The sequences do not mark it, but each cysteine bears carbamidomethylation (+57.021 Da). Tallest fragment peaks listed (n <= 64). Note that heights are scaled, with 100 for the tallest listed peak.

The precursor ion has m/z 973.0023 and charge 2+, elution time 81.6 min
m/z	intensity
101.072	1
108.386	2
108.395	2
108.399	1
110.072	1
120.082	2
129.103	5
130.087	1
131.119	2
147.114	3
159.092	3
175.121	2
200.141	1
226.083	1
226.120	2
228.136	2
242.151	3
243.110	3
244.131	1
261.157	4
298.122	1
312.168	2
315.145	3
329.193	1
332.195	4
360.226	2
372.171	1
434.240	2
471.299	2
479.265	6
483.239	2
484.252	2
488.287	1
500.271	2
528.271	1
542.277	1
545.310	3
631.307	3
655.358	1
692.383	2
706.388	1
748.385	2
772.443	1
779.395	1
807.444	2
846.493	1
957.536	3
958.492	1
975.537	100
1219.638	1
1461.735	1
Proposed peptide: LQNQNQNQGLTNIFANK [99%]
PTMs: none
Elemental formula: C82H133N27O28
Calculated monoisotopic mass: 1943.9813 Da
Error: +4.5 ppm
Matched intensity: 19%
Backbone bonds with an ion: 9 of 16
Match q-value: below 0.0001
Species: Candida albicans
Measured neutral mass: 1943.990 Da
Fragment matches: {"101.07": "imm(Q)", "120.08": "imm(F)", "129.10": "y1-H2O", "130.09": "y1-NH3", "147.11": "y1", "242.15": "b2", "244.13": "y2-NH3", "261.16": "y2", "332.20": "y3", "479.27": "y4", "484.25": "b4", "706.39": "y6", "807.44": "y7", "1219.64": "y11", "1461.74": "y13"}

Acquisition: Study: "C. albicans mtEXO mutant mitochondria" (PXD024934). organism=Candida albicans. The sample: material: isolated mitochondria; extract: FASP trypsin digest. Digestion enzyme: trypsin. The measurements used LTQ Orbitrap Elite as the mass spectrometer and HCD for fragmentation.